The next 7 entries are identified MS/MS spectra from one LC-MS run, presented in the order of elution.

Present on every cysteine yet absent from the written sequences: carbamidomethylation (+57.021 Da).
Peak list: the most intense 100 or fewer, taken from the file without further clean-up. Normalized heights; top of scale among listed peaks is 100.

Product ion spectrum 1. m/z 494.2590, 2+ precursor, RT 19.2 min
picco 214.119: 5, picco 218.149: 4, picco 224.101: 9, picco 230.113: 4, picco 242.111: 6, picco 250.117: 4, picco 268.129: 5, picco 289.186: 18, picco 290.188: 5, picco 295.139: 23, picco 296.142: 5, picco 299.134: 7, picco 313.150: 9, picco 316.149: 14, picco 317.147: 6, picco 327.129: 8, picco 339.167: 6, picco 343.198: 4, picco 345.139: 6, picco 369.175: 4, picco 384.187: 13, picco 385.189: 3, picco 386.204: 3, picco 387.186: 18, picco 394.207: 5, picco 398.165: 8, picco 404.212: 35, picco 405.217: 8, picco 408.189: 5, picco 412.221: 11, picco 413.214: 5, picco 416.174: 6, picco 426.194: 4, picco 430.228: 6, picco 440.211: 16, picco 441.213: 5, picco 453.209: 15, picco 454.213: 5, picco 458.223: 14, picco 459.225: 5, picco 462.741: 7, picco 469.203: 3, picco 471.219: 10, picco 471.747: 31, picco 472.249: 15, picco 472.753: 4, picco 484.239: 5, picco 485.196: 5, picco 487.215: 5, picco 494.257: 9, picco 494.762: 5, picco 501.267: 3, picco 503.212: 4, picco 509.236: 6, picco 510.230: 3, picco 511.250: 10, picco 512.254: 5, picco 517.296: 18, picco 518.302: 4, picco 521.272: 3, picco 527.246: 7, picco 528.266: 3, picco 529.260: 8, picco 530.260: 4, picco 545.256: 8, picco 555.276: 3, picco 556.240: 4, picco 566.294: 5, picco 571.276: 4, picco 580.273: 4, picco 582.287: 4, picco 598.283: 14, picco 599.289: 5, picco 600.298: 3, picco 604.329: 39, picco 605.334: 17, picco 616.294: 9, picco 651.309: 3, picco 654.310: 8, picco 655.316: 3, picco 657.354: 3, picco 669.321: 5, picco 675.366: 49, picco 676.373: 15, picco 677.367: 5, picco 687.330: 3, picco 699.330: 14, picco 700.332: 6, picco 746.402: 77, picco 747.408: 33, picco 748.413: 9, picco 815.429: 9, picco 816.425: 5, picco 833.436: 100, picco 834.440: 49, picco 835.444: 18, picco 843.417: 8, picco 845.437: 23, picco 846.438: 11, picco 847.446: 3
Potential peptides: {"QAAEALDAAK": "99%"}
Mods: none; Observed mass: 986.503 Da
Explained peaks:
  218.149 y2
  289.186 y3
  290.188 y3 13C
  386.204 y4-H2O
  387.186 y4-NH3
  404.212 y4
  405.217 y4 13C
  430.228 y9++
  453.209 b5-H2O
  454.213 b5-H2O 13C
  471.219 b5
  494.257 parent++
  494.762 parent++ 13C
  517.296 y5
  518.302 y5 13C
  566.294 b6-H2O
  699.330 b7
  700.332 b7 13C

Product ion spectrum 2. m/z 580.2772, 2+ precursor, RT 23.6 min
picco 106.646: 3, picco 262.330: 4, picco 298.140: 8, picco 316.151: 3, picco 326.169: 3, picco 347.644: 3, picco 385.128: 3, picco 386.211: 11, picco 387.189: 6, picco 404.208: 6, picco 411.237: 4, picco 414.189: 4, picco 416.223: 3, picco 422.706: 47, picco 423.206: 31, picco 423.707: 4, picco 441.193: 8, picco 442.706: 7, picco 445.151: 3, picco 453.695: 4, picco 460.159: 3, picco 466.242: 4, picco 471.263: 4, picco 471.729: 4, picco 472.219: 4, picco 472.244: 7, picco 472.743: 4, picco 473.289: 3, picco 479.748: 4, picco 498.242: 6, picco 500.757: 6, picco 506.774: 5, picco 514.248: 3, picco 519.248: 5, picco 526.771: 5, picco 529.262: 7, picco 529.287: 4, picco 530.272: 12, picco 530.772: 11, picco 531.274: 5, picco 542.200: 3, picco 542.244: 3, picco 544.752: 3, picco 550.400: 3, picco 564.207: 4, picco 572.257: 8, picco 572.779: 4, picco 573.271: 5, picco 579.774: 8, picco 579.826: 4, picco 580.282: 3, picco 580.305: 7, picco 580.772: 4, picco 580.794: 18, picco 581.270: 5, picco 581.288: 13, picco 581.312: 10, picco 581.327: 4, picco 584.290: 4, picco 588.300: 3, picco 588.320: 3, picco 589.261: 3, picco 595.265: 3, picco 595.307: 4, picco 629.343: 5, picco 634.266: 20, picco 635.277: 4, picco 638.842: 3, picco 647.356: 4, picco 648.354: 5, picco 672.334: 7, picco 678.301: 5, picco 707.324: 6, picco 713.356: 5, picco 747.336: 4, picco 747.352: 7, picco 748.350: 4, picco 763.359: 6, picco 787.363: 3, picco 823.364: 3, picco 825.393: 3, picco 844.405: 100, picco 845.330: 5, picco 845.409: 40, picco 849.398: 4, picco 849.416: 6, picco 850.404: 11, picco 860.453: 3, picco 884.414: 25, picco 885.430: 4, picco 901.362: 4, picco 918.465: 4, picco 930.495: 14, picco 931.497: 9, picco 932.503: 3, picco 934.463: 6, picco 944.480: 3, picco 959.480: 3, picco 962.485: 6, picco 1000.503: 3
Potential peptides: {"ESVPLDDQEK": "99%"}
Mods: none; Observed mass: 1158.540 Da
Explained peaks:
  298.140 b3-H2O
  316.151 b3
  326.169 internal-PLD
  386.211 y3-H2O
  387.189 y3-NH3
  404.208 y3
  414.189 y7-NH3++
  422.706 y7++
  423.206 y7++ 13C
  423.707 y7++ 13C2
  472.244 y8++
  472.743 y8++ 13C
  519.248 y4
  580.282 parent++
  634.266 y5
  747.352 y6
  748.350 y6 13C
  844.405 y7
  845.409 y7 13C
  884.414 b8

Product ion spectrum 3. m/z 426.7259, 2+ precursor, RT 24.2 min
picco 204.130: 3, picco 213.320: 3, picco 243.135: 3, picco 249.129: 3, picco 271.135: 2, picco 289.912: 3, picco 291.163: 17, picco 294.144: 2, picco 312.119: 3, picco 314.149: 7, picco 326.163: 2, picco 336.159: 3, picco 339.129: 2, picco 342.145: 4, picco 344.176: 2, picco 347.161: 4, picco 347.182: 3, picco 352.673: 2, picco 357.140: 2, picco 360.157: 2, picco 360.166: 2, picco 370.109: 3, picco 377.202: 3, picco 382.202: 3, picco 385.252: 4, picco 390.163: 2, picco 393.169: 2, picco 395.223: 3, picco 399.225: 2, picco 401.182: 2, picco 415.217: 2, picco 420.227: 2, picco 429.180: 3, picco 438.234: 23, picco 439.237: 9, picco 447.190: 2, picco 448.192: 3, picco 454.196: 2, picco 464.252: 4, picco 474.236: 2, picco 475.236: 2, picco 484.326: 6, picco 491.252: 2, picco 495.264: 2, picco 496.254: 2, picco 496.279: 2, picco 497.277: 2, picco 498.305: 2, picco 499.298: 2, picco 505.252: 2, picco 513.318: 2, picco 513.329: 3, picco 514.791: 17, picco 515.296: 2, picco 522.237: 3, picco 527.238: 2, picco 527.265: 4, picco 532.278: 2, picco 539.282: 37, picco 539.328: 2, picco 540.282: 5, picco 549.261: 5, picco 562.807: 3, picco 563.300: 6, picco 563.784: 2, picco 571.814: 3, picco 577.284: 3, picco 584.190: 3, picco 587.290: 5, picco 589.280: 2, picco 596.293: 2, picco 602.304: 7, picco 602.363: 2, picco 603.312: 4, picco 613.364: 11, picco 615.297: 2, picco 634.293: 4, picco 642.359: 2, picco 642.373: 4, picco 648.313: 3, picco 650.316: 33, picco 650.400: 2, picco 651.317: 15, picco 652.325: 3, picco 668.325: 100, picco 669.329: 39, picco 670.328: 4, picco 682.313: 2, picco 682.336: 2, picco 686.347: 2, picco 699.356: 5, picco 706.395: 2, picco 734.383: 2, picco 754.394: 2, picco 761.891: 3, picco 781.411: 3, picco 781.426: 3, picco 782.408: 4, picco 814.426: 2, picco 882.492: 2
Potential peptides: {"AIETFSGK": "99%"}
Mods: none; Observed mass: 851.437 Da
Explained peaks:
  204.130 y2
  243.135 internal-IE
  291.163 y3
  382.202 y7-H2O++
  415.217 b4
  420.227 y4-H2O
  438.234 y4
  439.237 y4 13C
  491.252 internal-IETF
  539.282 y5
  540.282 y5 13C
  650.316 y6-H2O
  651.317 y6-H2O 13C
  652.325 y6-H2O 13C2
  668.325 y6
  669.329 y6 13C
  670.328 y6 13C2
  781.411 y7

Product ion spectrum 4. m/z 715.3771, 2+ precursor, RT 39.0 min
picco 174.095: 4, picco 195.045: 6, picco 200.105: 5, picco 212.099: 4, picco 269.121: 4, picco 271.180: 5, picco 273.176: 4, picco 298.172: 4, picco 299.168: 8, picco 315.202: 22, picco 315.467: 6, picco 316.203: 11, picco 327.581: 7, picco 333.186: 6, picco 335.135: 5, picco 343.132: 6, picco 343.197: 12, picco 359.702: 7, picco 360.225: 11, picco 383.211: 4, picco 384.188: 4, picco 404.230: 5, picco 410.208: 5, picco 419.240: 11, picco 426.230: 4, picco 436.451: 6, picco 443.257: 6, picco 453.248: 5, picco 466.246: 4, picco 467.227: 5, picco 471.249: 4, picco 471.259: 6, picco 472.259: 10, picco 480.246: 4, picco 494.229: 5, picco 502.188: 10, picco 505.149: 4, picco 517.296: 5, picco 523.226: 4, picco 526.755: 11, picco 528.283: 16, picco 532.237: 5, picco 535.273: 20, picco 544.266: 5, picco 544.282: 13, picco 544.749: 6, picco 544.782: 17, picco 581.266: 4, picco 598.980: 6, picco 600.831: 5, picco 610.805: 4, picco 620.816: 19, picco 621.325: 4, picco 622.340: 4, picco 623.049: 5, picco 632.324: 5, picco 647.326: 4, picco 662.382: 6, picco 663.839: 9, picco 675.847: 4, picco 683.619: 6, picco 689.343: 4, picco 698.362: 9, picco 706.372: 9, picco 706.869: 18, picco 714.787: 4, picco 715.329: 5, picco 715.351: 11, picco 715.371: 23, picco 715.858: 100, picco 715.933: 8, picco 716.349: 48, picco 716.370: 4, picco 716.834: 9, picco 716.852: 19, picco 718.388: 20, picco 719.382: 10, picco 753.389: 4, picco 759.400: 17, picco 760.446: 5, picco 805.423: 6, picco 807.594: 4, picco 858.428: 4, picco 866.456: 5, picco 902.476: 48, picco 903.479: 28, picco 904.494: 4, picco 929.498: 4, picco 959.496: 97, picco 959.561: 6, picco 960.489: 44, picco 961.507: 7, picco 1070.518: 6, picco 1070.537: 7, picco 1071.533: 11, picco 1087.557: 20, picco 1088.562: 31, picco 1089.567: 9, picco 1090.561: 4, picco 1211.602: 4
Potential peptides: {"ATGLQGPSPTTFPR": "99%"}
Mods: none; Observed mass: 1428.740 Da
Explained peaks:
  212.099 b3-H2O
  315.202 a4
  316.203 a4 13C
  343.197 b4
  419.240 y3
  453.248 b5-H2O
  471.249 y9-H2O++
  471.259 b5
  480.246 y9++
  528.283 b6
  535.273 y10-H2O++
  544.282 y10++
  600.831 y11++
  620.816 y12-NH3++
  706.372 parent-H2O++
  706.869 parent-NH3++
  718.388 y6
  805.423 y7
  902.476 y8
  903.479 y8 13C
  959.496 y9
  1070.518 y10-NH3
  1087.557 y10

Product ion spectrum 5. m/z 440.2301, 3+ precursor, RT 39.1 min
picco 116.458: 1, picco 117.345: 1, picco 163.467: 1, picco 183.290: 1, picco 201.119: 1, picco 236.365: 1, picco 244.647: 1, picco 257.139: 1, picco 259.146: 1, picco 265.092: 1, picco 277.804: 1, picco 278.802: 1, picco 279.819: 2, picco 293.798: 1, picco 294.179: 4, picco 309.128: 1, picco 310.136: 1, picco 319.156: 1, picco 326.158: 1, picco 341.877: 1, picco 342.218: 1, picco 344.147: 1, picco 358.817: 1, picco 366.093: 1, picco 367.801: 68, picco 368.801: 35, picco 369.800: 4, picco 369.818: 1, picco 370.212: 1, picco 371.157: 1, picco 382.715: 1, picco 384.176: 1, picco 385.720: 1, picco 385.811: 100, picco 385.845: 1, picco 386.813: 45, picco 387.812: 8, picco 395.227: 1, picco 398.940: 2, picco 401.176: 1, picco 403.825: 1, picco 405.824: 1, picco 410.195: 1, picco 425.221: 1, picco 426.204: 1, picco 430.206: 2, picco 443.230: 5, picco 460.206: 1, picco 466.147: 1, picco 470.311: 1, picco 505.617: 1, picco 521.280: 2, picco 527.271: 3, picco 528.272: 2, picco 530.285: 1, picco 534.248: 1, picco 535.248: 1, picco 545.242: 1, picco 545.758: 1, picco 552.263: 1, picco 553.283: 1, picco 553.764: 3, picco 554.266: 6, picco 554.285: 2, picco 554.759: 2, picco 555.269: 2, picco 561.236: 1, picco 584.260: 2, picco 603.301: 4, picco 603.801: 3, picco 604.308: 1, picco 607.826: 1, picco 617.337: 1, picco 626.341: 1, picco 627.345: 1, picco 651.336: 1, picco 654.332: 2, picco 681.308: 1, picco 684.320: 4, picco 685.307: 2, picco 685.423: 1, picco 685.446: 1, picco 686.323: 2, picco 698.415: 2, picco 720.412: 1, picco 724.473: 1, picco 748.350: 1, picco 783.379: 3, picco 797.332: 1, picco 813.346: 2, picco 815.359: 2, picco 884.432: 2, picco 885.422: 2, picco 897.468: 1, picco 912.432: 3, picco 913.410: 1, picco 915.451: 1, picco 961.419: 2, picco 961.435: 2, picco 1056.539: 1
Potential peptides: {"IEVGNLDGSMRK": "90%"}
Mods: none; Observed mass: 1317.668 Da
Explained peaks:
  521.280 y4
  603.301 y11++
  603.801 y11++ 13C
  604.308 y11++ 13C2
  626.341 b6
  885.422 b9

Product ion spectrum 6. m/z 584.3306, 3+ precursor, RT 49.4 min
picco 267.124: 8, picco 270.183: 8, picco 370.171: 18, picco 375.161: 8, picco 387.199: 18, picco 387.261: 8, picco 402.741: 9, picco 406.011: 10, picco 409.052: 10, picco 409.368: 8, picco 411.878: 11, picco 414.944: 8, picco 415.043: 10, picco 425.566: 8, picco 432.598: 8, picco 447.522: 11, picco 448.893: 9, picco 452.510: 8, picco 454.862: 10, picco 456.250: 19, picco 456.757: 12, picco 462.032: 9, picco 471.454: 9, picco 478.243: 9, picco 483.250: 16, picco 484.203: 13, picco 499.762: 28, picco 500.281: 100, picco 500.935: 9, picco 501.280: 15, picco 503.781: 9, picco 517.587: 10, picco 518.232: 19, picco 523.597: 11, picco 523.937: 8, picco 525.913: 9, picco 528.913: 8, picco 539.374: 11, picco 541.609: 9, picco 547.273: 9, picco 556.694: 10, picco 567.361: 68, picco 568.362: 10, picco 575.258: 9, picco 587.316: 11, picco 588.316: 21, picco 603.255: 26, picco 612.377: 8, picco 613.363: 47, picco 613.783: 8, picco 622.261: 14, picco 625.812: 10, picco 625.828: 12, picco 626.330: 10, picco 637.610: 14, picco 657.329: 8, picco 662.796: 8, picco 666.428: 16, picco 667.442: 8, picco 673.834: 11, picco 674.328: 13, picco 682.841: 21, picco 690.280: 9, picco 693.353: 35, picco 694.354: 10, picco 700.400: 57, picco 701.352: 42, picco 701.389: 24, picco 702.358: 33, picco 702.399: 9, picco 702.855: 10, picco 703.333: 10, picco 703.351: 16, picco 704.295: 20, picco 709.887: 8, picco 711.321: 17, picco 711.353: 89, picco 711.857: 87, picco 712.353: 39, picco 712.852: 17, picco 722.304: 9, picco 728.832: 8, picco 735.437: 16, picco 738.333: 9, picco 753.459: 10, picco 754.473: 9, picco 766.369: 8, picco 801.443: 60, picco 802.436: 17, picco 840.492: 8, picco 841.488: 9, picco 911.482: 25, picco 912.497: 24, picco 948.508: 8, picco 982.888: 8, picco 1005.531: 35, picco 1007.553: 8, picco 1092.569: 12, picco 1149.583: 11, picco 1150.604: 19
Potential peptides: {"RIPSIVSSPLNSPLDR": "90%"}
Mods: none; Observed mass: 1749.970 Da
Explained peaks:
  456.250 y8++
  483.250 y4-NH3
  499.762 y9++
  500.281 y4
  501.280 y4 13C
  567.361 b5
  568.362 b5 13C
  587.316 y5
  666.428 b6
  701.352 y6
  702.358 y6 13C
  753.459 b7
  840.492 b8
  841.488 b8 13C
  911.482 y8

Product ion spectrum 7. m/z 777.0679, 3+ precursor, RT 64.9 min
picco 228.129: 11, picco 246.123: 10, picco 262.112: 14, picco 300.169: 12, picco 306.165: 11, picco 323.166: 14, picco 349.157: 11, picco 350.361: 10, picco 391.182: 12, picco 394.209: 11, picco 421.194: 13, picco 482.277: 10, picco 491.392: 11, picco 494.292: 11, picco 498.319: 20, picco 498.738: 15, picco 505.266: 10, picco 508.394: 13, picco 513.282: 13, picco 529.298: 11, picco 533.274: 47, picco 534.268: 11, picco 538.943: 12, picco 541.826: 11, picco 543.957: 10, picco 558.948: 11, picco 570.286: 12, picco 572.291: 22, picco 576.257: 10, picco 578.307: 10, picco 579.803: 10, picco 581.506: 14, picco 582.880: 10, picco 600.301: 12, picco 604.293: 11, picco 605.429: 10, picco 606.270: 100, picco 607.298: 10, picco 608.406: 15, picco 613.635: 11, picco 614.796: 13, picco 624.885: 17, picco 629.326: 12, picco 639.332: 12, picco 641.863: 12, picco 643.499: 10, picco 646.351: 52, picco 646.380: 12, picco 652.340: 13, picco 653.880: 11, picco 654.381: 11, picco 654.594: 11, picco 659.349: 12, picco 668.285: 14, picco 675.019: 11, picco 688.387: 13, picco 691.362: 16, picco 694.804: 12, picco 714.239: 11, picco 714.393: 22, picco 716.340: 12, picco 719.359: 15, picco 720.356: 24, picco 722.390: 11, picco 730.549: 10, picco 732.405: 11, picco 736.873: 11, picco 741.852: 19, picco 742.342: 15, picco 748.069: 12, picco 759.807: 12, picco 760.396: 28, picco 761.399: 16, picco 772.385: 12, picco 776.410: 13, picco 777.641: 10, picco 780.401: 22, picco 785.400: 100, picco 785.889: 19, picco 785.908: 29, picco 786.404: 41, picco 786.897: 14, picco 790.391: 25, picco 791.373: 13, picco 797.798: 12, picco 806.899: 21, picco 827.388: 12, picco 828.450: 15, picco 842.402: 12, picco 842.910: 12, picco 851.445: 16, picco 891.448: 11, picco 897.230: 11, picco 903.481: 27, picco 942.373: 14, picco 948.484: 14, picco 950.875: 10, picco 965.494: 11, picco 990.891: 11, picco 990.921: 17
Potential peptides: {"NFSAIINPPQACILAIGASEDK": "90%"}
Mods: only the fixed ones; Observed mass: 2328.182 Da
Explained peaks:
  349.157 b3
  391.182 y3
  394.209 internal-PPQA
  533.274 b5
  579.803 y11-H2O++
  606.270 y6
  629.326 b6-NH3
  646.351 b6
  719.359 y7
  732.405 a7
  736.873 y14++
  760.396 b7
  761.399 b7 13C
  772.385 y8-H2O
  785.400 y15++
  785.908 y15++ 13C
  786.404 y15++ 13C2
  790.391 y8
  903.481 y9

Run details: Species: Homo sapiens. Protein digestion was performed with trypsin.